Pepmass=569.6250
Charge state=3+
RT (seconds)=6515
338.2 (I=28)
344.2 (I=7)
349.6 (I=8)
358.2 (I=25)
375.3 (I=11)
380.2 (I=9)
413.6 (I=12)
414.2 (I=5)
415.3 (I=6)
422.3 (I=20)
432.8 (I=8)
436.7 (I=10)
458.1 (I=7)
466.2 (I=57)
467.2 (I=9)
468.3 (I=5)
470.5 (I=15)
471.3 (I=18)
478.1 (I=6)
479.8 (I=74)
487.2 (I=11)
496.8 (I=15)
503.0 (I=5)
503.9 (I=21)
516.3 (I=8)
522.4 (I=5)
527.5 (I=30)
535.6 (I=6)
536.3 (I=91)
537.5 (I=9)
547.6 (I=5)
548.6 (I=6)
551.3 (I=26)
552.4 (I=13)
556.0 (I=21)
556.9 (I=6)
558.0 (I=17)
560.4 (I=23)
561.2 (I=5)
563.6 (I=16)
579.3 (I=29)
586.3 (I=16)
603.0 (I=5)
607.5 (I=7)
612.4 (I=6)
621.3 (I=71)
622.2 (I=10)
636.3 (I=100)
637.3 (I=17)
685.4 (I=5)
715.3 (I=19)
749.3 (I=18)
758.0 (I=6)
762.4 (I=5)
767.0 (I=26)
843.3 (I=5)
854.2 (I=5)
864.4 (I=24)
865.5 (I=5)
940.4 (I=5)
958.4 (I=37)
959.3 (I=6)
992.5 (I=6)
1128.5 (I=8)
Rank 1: (+229.16)-NAGNEQDLGIQYR [confident]
Elemental formula: C69[13C]4H116N21[15N]O25
Precursor error: -3.2 ppm
Cleavages seen: 11 of 12
Protein: Catenin alpha-1 (Ctnna1, Q5U302)
Protein's organism: Rattus norvegicus
Order taken from the database: G3-N4
Ion assignments: 338.2 is y2, 344.2 is b1, 375.3 is y6^2, 415.3 is b2, 422.3 is b6^2, 432.8 is y7^2, 466.2 is y3, 467.2 is y3 isotope, 479.8 is b7^2, 496.8 is y8^2, 527.5 is b8-18^2, 536.3 is b8^2, 563.6 is precursor-18^3, 579.3 is y4, 586.3 is b4, 612.4 is b10-18^2, 621.3 is b10^2, 636.3 is y5, 637.3 is y5 isotope, 685.4 is b11^2, 715.3 is b5, 749.3 is y6, 767.0 is b12^2, 843.3 is b6, 864.4 is y7, 865.5 is y7 isotope, 940.4 is b7-18, 958.4 is b7, 959.3 is b7 isotope, 992.5 is y8, 1128.5 is b9

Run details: Organism: Rattus norvegicus. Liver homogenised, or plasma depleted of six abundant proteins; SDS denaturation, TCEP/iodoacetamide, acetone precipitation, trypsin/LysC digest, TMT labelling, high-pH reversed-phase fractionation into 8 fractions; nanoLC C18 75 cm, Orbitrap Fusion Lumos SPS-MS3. Sample conditions: strain: Han Wistar (RjHan:WI); time: 12 weeks on diet; diet: CDAA and CSAA animals mixed in one TMT plex. Digestion enzyme: trypsin. Recorded with CID fragmentation (instrument: Orbitrap Fusion Lumos). Fragments were measured at unit resolution, so match them within 0.5 m/z.